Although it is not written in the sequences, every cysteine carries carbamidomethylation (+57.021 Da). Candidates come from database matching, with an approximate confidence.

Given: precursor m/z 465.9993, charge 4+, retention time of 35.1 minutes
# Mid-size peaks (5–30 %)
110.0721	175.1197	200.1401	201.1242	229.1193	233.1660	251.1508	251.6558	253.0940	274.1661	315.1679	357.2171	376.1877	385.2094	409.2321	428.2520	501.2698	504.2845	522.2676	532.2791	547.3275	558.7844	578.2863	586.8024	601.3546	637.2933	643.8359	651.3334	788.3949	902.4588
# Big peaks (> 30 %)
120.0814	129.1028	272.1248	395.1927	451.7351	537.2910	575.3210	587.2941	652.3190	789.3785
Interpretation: AKDLFIGDVIHN[Deamidated]AGPHR, high
Modifications: deamidation on N12
Theoretical neutral mass: 1859.9642 Da
Precursor mass error: +2.1 ppm
Bonds covered: 13 of 16
Taxon: Homo sapiens
Measured neutral mass: 1859.968 Da
Order not shown by the fragments: A1-K2, A13-G14, P15-H16
Peak labels: 110.0721 immonium H, 120.0814 immonium F, 175.1197 y1, 200.1401 b2, 201.1242 DL-CO internal, 229.1193 DL internal, 251.1508 IH internal, 253.0940 HN[Deamidated] internal, 272.1248 GDV internal, 315.1679 b3, 357.2171 KDL internal, 376.1877 DLF internal, 385.2094 IGDV internal, 395.1927 y7++, 409.2321 y3, 428.2520 b4, 451.7351 y8++, 501.2698 y9++, 504.2845 KDLF internal, 537.2910 y5, 547.3275 a5, 558.7844 y10++, 575.3210 b5, 578.2863 y11-H2O++, 587.2941 y11++, 643.8359 y12++, 652.3190 y6, 789.3785 y7, 902.4588 y8

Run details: The sample under study is from Homo sapiens. Enzyme used for proteolysis: trypsin. The method of fragmentation was HCD.